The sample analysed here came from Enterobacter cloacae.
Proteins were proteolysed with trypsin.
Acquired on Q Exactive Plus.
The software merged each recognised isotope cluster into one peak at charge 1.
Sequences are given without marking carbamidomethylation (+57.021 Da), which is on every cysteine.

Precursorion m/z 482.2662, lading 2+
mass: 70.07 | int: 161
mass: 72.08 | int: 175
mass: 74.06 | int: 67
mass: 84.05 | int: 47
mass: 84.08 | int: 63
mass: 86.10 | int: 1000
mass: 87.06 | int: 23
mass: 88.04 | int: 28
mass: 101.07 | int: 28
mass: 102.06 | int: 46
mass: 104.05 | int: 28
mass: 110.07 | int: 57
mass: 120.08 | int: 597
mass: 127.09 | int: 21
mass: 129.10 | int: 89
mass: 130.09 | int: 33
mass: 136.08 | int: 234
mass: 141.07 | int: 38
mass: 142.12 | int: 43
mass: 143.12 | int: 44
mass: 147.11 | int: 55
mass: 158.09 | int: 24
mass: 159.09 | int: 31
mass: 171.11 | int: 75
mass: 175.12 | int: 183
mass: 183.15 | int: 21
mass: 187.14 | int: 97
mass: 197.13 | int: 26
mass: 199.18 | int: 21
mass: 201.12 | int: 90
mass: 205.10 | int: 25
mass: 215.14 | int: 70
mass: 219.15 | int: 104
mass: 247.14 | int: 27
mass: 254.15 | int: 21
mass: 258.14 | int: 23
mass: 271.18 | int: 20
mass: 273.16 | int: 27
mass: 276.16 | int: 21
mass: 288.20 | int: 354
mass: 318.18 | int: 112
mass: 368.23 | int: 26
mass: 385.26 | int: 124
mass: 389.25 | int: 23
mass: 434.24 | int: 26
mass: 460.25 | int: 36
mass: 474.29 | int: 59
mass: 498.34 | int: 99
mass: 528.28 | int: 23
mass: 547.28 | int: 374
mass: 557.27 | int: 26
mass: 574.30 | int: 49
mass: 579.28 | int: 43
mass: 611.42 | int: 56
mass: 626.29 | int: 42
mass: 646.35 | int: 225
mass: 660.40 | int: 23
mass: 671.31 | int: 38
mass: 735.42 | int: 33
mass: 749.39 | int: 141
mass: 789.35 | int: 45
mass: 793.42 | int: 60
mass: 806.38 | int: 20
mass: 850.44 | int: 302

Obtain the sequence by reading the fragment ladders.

Charge 2+ and m/z 482.2662 put the neutral mass of the precursor at 962.518 Da.

Reading the y ions from the C-terminus, with water plus a proton (19.018) as the start:
y1 175.12: +156.10 = R
y2 288.20: +113.08 = L/I
y4 460.25: +172.05 = a gap, perhaps D + G
y5 547.28: +87.03 = S
y6 646.35: +99.07 = V
y7 793.42: +147.07 = F
y8 850.44: +57.02 = G
MH+ exceeds the last y ion by 113.09, corresponding to L/I

b series, read from the N-terminus, beginning at a proton (1.007):
b2 171.11: +170.10 = a gap, perhaps A + V, or G + L/I
b3 318.18: +147.07 = F

Partial sequence: LGFVS<gap 172.05>LR. Read L as L or I.

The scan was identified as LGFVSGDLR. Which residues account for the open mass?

- GD: calculated 172.048, observed 172.05
Peptide mass: 962.519 Da (calculated).

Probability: 99%
Annotated peaks:
m/z 72.08: V immonium
m/z 86.10: L/I immonium
m/z 88.04: D immonium
m/z 120.08: F immonium
m/z 143.12: a2
m/z 158.09: y1-NH3
m/z 171.11: b2
m/z 175.12: y1
m/z 205.10: int. GF
m/z 219.15: int. FV-CO
m/z 247.14: int. FV
m/z 271.18: y2-NH3
m/z 288.20: y2
m/z 318.18: b3
m/z 460.25: y4
m/z 547.28: y5
m/z 646.35: y6
m/z 793.42: y7
m/z 850.44: y8